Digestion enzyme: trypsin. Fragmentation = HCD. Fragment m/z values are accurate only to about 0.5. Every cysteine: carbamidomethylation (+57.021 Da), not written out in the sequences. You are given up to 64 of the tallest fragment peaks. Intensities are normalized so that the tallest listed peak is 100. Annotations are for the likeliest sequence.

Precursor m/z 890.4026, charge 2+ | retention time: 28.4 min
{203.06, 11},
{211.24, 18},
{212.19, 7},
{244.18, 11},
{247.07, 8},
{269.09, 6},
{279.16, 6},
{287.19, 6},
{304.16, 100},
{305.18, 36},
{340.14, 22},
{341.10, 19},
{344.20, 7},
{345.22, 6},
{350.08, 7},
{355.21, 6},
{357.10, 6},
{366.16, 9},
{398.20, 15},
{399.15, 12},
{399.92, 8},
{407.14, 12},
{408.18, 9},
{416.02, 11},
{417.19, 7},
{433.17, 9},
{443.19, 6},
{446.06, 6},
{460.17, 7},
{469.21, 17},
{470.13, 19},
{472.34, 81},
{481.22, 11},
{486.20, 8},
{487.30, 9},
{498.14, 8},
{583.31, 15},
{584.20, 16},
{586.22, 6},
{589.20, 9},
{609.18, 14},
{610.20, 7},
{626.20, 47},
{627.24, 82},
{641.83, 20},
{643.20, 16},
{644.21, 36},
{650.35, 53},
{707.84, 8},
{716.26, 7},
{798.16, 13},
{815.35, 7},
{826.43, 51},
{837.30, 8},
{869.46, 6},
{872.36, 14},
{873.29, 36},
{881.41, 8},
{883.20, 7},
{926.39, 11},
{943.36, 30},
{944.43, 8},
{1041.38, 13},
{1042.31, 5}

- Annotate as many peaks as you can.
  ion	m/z
y2 +ER	304.16
y3 +R	460.17
y4 +E	589.20
y6 +PE	815.35
y8 +GA	943.36
y8(2+)	472.34
y10(2+) +ID	586.22
y11(2+) +Q	650.35
y12(2+) +D	707.84
b2 +MA	203.06
b3 +Y	366.16
b4 +D	481.22
b5 +Q	609.18
b7 +ID	837.30
y2-NH3	287.19
y3-NH3	443.19
y7-NH3	869.46
y8-NH3	926.39
y9-NH3	1041.38
parent-H2O(2+)	881.41
b5 isotope	610.20
y8 isotope	944.43
y9-NH3 isotope	1042.31

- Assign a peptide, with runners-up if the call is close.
  MAYDQIDGAPEERER
Posterior probability: 99%